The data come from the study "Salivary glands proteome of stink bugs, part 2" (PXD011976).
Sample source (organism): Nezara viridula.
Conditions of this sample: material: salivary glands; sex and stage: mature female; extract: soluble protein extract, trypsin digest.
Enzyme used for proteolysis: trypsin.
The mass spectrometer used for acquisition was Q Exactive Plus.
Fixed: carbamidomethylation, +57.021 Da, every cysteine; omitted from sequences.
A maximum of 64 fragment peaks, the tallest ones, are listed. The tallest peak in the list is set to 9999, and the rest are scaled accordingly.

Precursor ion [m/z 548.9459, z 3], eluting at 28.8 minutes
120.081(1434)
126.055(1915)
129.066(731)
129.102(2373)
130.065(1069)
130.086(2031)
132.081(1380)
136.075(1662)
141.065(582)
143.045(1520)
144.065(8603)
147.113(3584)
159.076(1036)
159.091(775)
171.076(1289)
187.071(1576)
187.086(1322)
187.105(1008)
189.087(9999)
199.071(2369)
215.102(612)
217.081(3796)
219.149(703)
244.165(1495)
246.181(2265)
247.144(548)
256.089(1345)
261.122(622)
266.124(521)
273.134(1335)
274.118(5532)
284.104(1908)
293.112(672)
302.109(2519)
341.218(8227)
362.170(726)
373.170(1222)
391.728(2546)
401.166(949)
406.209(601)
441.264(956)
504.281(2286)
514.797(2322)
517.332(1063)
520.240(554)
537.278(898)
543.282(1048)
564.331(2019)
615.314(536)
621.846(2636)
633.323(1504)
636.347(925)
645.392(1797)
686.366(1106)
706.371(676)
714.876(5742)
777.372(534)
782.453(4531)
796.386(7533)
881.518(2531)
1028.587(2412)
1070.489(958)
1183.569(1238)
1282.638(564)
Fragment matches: y1 +K = 147.113; y2 +V = 246.181; y5 +SAI = 517.332; y6 +Q = 645.392; y7 +H = 782.453; y7^2 = 391.728; y8 +V = 881.518; y8^2 = 441.264; y9 +F = 1028.587; y9^2 = 514.797; y10^2 +V = 564.331; y11^2 +D = 621.846; y12^2 +E = 686.366; y13^2 +G = 714.876; b2 +DT = 217.081; y1-18 = 129.102; y1-17 = 130.086; b2-18 = 199.071; a2 = 189.087; int. TG-18 = 141.065; int. TG = 159.076; int. GE = 187.071; int. DV = 215.102; int. VF-28 = 219.149; int. VF = 247.144; int. HQ = 266.124; int. DVF = 362.170; int. GEDV = 401.166; F immonium = 120.081
Potential peptides:
1. DTGEDVFVHQSAIVK	99%
Elemental formula: C72H113N19O25 | Monoisotopic mass: 1643.8155 Da | Mass error: +0.2 ppm | Intensity explained: 50% | Protein: CSD domain-containing protein (NEZAVI_LOCUS5619, A0A9P0EF43) | Protein's organism: Nezara viridula | Neutral mass: 1643.816 Da | Residues whose order the peaks leave open: D1-T2, S11-I13
Likely also present: DWYEYPPK/2 at m/z 549.25, with y2 = 244.165; y3 = 341.218; y4 = 504.281; y5 = 633.323; y6 = 796.386